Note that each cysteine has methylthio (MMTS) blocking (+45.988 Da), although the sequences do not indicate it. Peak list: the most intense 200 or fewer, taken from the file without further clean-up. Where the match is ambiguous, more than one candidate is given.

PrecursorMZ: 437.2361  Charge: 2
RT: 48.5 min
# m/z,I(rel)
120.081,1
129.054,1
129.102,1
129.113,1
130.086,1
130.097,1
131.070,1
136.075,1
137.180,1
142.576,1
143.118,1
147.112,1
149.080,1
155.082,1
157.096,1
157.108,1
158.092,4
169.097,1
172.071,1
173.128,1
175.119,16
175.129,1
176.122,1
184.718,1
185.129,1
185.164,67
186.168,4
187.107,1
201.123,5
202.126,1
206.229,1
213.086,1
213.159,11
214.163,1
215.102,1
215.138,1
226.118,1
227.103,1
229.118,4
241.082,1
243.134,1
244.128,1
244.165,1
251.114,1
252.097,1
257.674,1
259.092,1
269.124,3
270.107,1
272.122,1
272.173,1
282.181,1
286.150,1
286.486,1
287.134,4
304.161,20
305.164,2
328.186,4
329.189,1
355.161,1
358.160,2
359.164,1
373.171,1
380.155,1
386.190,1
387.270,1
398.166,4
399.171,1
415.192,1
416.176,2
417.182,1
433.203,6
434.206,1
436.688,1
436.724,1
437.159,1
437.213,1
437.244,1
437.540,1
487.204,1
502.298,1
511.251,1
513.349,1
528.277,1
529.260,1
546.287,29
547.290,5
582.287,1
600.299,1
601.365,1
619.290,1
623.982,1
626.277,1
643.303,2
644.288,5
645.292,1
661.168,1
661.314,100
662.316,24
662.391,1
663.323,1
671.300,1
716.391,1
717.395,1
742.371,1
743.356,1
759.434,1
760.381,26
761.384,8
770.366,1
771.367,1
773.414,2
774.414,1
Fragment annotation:
175.119,y1 +R
304.161,y2 +E
433.203,y3 +E
546.287,y4 +L
661.314,y5 +D
760.381,y6 +V
213.159,b2 +LV
328.186,b3 +D
157.108,y1-18
158.092,y1-17
286.150,y2-18
287.134,y2-17
415.192,y3-18
416.176,y3-17
528.277,y4-18
529.260,y4-17
643.303,y5-18
644.288,y5-17
742.371,y6-18
743.356,y6-17
185.164,a2
187.107,internal-VD-28
201.123,internal-DL-28
215.102,internal-VD
215.138,internal-LE-28
229.118,internal-DL
241.082,internal-EE-18
243.134,internal-LE
259.092,internal-EE
358.160,internal-DLE
487.204,internal-DLEE
129.113,R immonium
176.122,y1 iso1
186.168,a2 iso1
202.126,internal-DL-28 iso1
214.163,b2 iso1
305.164,y2 iso1
329.189,b3 iso1
359.164,internal-DLE iso1
417.182,y3-17 iso1
434.206,y3 iso1
547.290,y4 iso1
645.292,y5-17 iso1
662.316,y5 iso1
663.323,y5 iso2
761.384,y6 iso1
Peptide call: LVDLEER (prob. 99%)
Molecular formula: C37H64N10O14
Calculated monoisotopic mass: 872.4603 Da
Explained intensity: 91%
Cleavages seen: 6 of 6
Protein: Uncharacterized protein (AXG93_4751s1330, A0A176VHF4)
Position in protein: 391-397
Protein's organism: Marchantia polymorpha
Order not shown by the fragments: none

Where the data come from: Organism of origin: Marchantia polymorpha. The proteins were cleaved with trypsin. Note that the data were acquired on Orbitrap Exploris 480 with HCD fragmentation.